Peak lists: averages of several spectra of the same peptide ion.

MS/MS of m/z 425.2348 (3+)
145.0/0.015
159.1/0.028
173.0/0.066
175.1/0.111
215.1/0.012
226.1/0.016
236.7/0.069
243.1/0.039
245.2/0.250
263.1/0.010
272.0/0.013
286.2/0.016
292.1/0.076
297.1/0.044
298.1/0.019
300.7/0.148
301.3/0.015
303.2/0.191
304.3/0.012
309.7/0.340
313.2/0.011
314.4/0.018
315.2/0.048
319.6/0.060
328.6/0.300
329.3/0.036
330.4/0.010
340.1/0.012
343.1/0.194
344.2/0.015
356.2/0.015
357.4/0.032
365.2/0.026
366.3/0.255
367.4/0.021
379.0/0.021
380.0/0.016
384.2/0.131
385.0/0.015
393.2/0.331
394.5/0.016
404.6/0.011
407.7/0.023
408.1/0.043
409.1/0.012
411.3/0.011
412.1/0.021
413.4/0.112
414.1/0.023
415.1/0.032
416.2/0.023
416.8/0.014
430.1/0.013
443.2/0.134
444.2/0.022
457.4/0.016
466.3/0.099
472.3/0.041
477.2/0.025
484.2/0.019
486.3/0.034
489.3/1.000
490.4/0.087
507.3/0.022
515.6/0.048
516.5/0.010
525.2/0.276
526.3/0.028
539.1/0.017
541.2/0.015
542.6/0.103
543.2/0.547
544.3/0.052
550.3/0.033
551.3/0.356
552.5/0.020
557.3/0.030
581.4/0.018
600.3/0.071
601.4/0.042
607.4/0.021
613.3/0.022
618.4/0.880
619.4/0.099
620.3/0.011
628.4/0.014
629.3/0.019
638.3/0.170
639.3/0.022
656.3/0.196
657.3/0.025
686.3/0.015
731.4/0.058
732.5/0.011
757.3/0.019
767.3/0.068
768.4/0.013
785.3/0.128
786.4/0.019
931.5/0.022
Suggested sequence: ATAVSLLEWQR (firm)
Modified residues: none
Protein: Vitellogenin-1 (VTG1, P87498)
Order not shown by the fragments: A1-T2, A3-V4, S5-L6
Interpreted peaks: y3 = 489.3 | y4 = 618.4 | b6 = 543.2 | y9++ = 551.3 | y4++ = 309.7 | b8++ = 393.2 | b7++ = 328.6 | b6-H2O = 525.2 | y5++ = 366.3 | y3++ = 245.2 | b7 = 656.3 | b4 = 343.1 | y2 = 303.2 | b7-H2O = 638.3 | b8-H2O++ = 384.2 | b8 = 785.3 | y1 = 175.1 | y7++ = 466.3 | y4 M+1 = 619.4 | y3 M+1 = 490.4 | y4-H2O = 600.3 | b2 = 173.0 | y5 = 731.4 | b6 M+1 = 544.3 | b9++ = 486.3 | b10++ = 550.3 | b6-H2O M+1 = 526.3 | immonium W = 159.1 | b7 M+1 = 657.3 | y7 = 931.5 | b7-H2O M+1 = 639.3 | b8 M+1 = 786.4 | y5 M+1 = 732.5

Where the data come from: Sample from Gallus gallus. MS2 fragmentation method: CID. Expect fragment mass errors of up to 0.5 m/z.